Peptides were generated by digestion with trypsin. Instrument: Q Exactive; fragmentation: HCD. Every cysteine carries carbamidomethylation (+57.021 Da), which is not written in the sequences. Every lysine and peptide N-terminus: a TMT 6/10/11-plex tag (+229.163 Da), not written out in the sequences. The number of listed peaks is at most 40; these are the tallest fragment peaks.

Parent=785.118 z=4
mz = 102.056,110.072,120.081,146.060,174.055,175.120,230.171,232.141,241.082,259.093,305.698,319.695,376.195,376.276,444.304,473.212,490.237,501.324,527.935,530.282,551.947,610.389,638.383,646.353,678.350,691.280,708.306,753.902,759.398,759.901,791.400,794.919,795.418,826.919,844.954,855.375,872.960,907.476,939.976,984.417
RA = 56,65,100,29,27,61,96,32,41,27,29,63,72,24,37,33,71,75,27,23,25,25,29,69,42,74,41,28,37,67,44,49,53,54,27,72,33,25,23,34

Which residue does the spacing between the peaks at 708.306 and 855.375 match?
It works out to 147.069, which fits phenylalanine (F) (residue mass 147.068).

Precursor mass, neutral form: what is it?
3136.443 Da, calculated as (m/z − 1.00728) × 4.

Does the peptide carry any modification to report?
Yes, the peptide bears oxidation on M5 and dioxidation on W21.

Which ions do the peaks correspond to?
  175.120 y_1
  232.141 y_2
  376.195 y_4
  490.237 y_5
  708.306 y_6
  855.375 y_7
  984.417 y_8
  444.304 b_2
  501.324 b_3
  638.383 b_4
  319.695 b_4^2
  678.350 b_10^2
  791.400 b_12^2
  527.935 b_12^3
  826.919 b_13^2
  473.212 y_5-17
  691.280 y_6-17
  610.389 a_4
  241.082 int. EE-18
  259.093 int. EE
  102.056 immonium E
  110.072 immonium H
  120.081 immonium F
  230.171 intact tag

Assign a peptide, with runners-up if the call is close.
TLGHM[Oxidation]EGLRDPEAVGSEEEFW[Dioxidation]NGSGR - 0.90